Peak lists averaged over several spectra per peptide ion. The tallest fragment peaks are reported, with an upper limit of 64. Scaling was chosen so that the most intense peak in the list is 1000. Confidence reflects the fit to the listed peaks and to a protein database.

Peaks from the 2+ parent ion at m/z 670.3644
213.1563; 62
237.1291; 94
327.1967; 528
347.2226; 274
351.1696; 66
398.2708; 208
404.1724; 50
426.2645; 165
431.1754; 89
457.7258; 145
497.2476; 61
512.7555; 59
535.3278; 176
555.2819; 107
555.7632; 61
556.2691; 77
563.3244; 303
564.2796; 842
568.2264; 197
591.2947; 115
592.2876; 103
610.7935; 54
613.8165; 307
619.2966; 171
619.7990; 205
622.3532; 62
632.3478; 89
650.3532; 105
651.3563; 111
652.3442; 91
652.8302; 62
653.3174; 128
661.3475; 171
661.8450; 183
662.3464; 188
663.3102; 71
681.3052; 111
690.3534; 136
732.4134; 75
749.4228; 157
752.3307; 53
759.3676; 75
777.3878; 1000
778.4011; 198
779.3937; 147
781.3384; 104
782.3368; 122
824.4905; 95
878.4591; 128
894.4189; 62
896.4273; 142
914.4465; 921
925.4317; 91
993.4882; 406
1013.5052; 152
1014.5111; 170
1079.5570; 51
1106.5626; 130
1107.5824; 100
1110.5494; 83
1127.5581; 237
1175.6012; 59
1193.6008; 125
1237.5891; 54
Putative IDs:
  LVNVHSVEDLSK (99%)
Modifications: none; Formula: C58H98N16O20; Monoisotopic mass: 1338.7143 Da; Backbone bonds with an ion: 11 of 11
Identified fragments:
m/z 213.1563: b(2)
m/z 237.1291: int(VH)
m/z 327.1967: b(3)
m/z 347.2226: y(3)
m/z 351.1696: int(NVH)
m/z 398.2708: a(4)
m/z 426.2645: b(4)
m/z 431.1754: int(SVED)
m/z 457.7258: y(8)²⁺
m/z 497.2476: b(9)²⁺
m/z 535.3278: a(5)
m/z 555.2819: y(10)-H2O²⁺
m/z 555.7632: y(10)-NH3²⁺
m/z 556.2691: y(10)-NH3²⁺+i
m/z 563.3244: b(5)
m/z 564.2796: y(10)²⁺
m/z 591.2947: y(5)
m/z 613.8165: y(11)²⁺
m/z 622.3532: a(6)
m/z 632.3478: b(6)-H2O
m/z 650.3532: b(6)
m/z 661.3475: precursor-H2O²⁺
m/z 661.8450: precursor-NH3²⁺
m/z 662.3464: precursor-NH3²⁺+i
m/z 690.3534: y(6)
m/z 749.4228: b(7)
m/z 759.3676: y(7)-H2O
m/z 777.3878: y(7)
m/z 778.4011: y(7)+i
m/z 779.3937: y(7)+2i
m/z 878.4591: b(8)
m/z 896.4273: y(8)-H2O
m/z 914.4465: y(8)
m/z 993.4882: b(9)
m/z 1013.5052: y(9)
m/z 1014.5111: y(9)+i
m/z 1106.5626: b(10)
m/z 1107.5824: b(10)+i
m/z 1127.5581: y(10)
m/z 1175.6012: b(11)-H2O
m/z 1193.6008: b(11)

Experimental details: The sample comes from Zea mays. Fragmentation: CID.